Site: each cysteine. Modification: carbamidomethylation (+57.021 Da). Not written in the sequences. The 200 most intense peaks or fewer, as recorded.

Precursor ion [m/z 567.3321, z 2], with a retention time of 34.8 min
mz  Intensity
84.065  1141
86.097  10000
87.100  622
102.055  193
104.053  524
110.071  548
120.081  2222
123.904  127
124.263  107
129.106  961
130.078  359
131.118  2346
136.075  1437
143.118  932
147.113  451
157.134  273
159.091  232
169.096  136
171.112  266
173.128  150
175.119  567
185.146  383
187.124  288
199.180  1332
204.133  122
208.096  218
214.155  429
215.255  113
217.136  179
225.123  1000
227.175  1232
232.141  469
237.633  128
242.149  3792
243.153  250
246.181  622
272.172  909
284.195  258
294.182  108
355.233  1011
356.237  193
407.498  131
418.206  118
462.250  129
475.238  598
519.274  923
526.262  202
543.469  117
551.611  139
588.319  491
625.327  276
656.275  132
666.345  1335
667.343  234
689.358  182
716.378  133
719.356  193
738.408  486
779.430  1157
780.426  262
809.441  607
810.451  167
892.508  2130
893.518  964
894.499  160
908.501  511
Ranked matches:
1) LQLLFGSEVK, 0.99
Mods: none | Formula: C53H88N12O15 | Backbone bonds with an ion: 7 of 9 | Protein: Aminotransferase class I/classII large domain-containing protein (A0A804HUQ7) | Residues: 172-181 | Observed mass: 1132.650 Da
Assigned peaks: L/I immonium (86.097), b2 (242.149), F immonium (120.081), y8 (892.508), y6 (666.345), int. LL-CO (199.180), int. LL (227.175), y7 (779.430), b3 (355.233), b2-NH3 (225.123), y8 iso1 (893.518), y5 (519.274), L/I immonium iso1 (87.100), y2 (246.181), y1 (147.113), a2 (214.155), b2 iso1 (243.153), y6 iso1 (667.343), b3 iso1 (356.237), E immonium (102.055), y4 (462.250)

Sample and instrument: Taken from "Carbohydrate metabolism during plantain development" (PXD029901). In terms of species, the sample is from Musa AAB Group. The sample: material: fruit pulp; extract: phenol extraction, ammonium acetate precipitation, tryptic digest. Protease for the digest: trypsin. MS instrument: Q Exactive.